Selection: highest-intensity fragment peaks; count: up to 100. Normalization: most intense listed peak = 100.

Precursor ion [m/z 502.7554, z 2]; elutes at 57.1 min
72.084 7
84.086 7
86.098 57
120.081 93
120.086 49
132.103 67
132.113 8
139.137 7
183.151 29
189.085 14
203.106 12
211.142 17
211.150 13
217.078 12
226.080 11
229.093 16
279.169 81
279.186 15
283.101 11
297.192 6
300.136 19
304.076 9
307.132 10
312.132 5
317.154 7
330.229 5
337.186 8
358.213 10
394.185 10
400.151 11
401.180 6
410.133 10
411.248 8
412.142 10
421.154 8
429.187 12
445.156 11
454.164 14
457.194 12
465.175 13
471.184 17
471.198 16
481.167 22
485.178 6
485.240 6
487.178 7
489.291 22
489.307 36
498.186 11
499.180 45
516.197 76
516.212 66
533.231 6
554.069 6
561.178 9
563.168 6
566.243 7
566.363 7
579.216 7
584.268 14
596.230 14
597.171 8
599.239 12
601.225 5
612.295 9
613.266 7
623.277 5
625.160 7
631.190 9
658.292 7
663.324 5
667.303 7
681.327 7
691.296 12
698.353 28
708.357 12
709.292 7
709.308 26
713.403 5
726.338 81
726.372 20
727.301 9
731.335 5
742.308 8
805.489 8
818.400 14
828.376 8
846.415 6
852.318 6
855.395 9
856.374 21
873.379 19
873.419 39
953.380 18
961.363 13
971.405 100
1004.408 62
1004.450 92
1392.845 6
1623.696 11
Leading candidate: SENNAPLFI
Reliability: 80%
Competing matches: EGTNNPIFL (15%)
Precursor neutral mass: 1003.496 Da
Ions assigned (best match): y(1) +I = 132.103, y(2) +F = 279.169, y(4) +PL = 489.307, b(2) +SE = 217.078, b(4) +NN = 445.156, b(5) +A = 516.212, b(6) +P = 613.266, b(7) +L = 726.338, b(8) +F = 873.419, b(5)-H2O = 498.186, b(5)-NH3 = 499.180, b(6)-NH3 = 596.230, b(7)-H2O = 708.357, b(7)-NH3 = 709.308, b(8)-H2O = 855.395, b(8)-NH3 = 856.374, a(2) = 189.085, a(7) = 698.353, PLF internal = 358.213, L/I immonium = 86.098, F immonium = 120.081

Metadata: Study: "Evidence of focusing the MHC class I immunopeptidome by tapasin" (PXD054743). The sample derives from Homo sapiens. The study asks whether the peptide-editing chaperone tapasin focuses the MHC class I peptide repertoire toward high-affinity ligands. MHC class I peptides were eluted from 721.220 cells engineered to express tapasin and one of three closely related allomorphs: HLA-B*44:02 (tapasin dependent), HLA-B*44:05 (tapasin independent) or HLA-B*44:05 W147A (tapasin dependent). The peptides of each line were fractionated into pools and analysed by mass spectrometry. Conditions of this sample: strain: LCL 721.220; material: B-lymphoblast cell line; genotype: HLA-B*44:05 W147A mutant with tapasin; extract: MHC class I immunoaffinity purified peptides, acid eluted; fraction: 3. These peptides were analyzed without prior protease digestion. Source instrument: TripleTOF 5600.